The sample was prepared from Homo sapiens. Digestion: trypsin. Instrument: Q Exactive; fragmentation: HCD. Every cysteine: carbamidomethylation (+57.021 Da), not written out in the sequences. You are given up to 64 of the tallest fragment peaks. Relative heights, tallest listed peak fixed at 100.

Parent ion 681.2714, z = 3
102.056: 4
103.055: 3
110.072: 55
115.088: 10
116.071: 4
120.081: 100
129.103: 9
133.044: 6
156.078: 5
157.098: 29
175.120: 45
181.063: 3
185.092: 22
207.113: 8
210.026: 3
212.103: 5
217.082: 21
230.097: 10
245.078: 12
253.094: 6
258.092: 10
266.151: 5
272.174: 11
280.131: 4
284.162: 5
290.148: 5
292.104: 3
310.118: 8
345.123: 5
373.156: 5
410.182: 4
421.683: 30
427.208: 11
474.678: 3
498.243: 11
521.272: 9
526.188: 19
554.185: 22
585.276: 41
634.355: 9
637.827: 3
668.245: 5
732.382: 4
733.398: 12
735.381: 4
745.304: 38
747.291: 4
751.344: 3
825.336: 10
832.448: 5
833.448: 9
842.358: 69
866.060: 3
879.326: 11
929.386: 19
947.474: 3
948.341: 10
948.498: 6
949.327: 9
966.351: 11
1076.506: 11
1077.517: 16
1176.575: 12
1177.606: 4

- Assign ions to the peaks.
  immonium E = 102.056 | immonium H = 110.072 | immonium F = 120.081 | immonium C(cam) = 133.044 | int(SP-CO) = 157.098 | y1 = 175.120 | int(SP) = 185.092 | int(PN) = 212.103 | a2 = 217.082 | int(PC-CO) = 230.097 | b2 = 245.078 | int(DH) = 253.094 | int(PC) = 258.092 | y2 = 290.148 | int(GDH) = 310.118 | int(SPC) = 345.123 | y6++ = 373.156 | y3-NH3 = 410.182 | y7++ = 421.683 | y3 = 427.208 | b9-H2O++ = 474.678 | y4 = 498.243 | a5 = 526.188 | b5 = 554.185 | y5 = 585.276 | int(PCSAHD) = 668.245 | y6 = 745.304 | y7-NH3 = 825.336 | y7 = 842.358 | b8 = 879.326 | y8 = 929.386 | b9-H2O = 948.341 | b9-NH3 = 949.327 | b9 = 966.351

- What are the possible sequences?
  #1 DEGDHPNNSFSPCSAHDR: 99%

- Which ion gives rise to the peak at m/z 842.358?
  mz=842.358; ion=y7; description=the last 7 residues (PCSAHDR), charge 1+

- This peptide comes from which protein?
  Insulin-like growth factor-binding protein 4 (IGFBP4, P22692), residues 119 to 136.